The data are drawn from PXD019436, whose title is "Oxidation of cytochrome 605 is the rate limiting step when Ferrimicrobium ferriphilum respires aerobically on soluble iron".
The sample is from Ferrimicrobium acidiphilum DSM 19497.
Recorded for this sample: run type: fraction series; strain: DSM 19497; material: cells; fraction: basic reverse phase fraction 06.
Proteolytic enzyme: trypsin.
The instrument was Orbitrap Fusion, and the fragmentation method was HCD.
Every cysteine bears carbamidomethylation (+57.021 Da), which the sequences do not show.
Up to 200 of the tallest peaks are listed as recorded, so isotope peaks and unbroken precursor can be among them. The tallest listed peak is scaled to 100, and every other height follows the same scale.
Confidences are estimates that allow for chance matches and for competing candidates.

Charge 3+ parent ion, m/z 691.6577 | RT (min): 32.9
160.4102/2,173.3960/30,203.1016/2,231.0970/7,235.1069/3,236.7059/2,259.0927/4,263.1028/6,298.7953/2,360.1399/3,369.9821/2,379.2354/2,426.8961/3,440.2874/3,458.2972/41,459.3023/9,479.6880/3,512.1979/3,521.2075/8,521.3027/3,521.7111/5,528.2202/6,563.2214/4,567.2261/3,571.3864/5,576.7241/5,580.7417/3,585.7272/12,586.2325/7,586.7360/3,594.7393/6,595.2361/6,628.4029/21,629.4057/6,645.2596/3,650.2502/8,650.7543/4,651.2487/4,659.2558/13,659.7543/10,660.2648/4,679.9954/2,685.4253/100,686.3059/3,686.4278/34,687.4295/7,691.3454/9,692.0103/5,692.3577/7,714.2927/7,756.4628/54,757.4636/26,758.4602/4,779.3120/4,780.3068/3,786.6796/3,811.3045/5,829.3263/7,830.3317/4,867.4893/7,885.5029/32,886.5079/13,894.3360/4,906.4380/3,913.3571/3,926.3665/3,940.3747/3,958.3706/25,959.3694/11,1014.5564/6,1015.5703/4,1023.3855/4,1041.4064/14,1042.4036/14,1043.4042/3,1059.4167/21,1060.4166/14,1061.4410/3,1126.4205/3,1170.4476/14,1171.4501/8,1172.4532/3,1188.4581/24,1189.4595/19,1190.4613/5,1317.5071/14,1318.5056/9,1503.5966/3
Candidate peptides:
1. FDGAHWDETEEAGGLPTIK: 99%
Mods: none | Chemical formula: C92H133N23O32 | Calculated mass: 2071.9487 Da | Matched intensity: 83% | Bond coverage: 12 of 18
Matched peaks: 685.43 -> y7, 756.46 -> y8, 458.30 -> y4, 686.43 -> y7 M+1, 885.50 -> y9, 757.46 -> y8 M+1, 958.37 -> b8, 1188.46 -> b10, 1059.42 -> b9, 628.40 -> y6, 1189.46 -> b10 M+1, 1060.42 -> b9 M+1, 1041.41 -> b9-18, 1170.45 -> b10-18, 1317.51 -> b11, 1042.40 -> b9-18 M+1, 886.51 -> y9 M+1, 659.26 -> b11(2+), 585.73 -> b10-18(2+), 959.37 -> b8 M+1, 659.75 -> b11(2+) M+1, 459.30 -> y4 M+1, 1318.51 -> b11 M+1, 1171.45 -> b10-18 M+1, 650.25 -> b11-18(2+), 521.21 -> b9-18(2+), 829.33 -> b7, 231.10 -> internal ET, 867.49 -> y9-18, 687.43 -> y7 M+2, 586.23 -> b10-18(2+) M+1, 714.29 -> b6, 263.10 -> b2, 594.74 -> b10(2+), 1014.56 -> y10, 629.41 -> y6 M+1, 595.24 -> b10(2+) M+1, 528.22 -> b5, 571.39 -> y5, 521.71 -> b9-18(2+) M+1, 1190.46 -> b10 M+2, 830.33 -> b7 M+1, 259.09 -> internal EE, 758.46 -> y8 M+2, 650.75 -> b11-18(2+) M+1, 1043.40 -> b9-18 M+2, 360.14 -> internal ETE, 479.69 -> b8(2+), 1172.45 -> b10-18 M+2, 686.31 -> a6, 235.11 -> a2, 440.29 -> y4-18, 586.74 -> b10-18(2+) M+2, 203.10 -> internal ET-28